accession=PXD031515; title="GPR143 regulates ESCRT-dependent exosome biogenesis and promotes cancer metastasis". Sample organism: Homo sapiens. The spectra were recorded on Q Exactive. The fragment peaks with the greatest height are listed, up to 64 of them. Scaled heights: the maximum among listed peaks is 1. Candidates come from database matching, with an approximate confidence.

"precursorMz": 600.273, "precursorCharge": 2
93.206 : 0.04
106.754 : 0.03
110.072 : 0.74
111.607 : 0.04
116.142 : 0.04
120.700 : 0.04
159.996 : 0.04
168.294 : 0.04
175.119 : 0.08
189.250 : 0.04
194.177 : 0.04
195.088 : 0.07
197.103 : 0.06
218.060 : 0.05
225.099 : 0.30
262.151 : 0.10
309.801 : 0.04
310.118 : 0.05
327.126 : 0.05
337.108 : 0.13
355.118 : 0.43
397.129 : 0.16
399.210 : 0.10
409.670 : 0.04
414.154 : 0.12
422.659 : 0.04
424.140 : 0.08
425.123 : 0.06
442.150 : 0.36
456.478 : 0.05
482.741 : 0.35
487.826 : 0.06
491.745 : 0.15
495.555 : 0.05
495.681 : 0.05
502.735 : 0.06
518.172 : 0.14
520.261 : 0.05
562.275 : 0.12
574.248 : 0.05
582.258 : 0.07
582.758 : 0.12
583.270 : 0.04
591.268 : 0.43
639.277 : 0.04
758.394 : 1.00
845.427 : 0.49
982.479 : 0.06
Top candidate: C[Carbamidomethyl]GHSPVYHSR
Estimated confidence: 0.99
Formula: C50H74N18O15S
Calculated monoisotopic mass: 1198.5302 Da
Cleavages seen: 8 of 9
Source protein: tRNA (32-2'-O)-methyltransferase regulator THADA (THADA, Q6YHU6)
Protein positions: 1354-1363
Protein's organism: Homo sapiens
Order taken from the database: P5-V6
Peak annotations: 175.119 -> y1 | 262.151 -> y2 | 399.210 -> y3 | 562.275 -> y4 | 758.394 -> y6 | 845.427 -> y7 | 982.479 -> y8 | 491.745 -> y8²⁺ | 520.261 -> y9²⁺ | 218.060 -> b2 | 355.118 -> b3 | 442.150 -> b4 | 482.741 -> y8-H2O²⁺ | 337.108 -> b3-H2O | 424.140 -> b4-H2O | 327.126 -> a3 | 414.154 -> a4 | 591.268 -> precursor-H2O²⁺ | 195.088 -> int GH | 197.103 -> int HS-CO | 225.099 -> int HS | 110.072 -> imm. H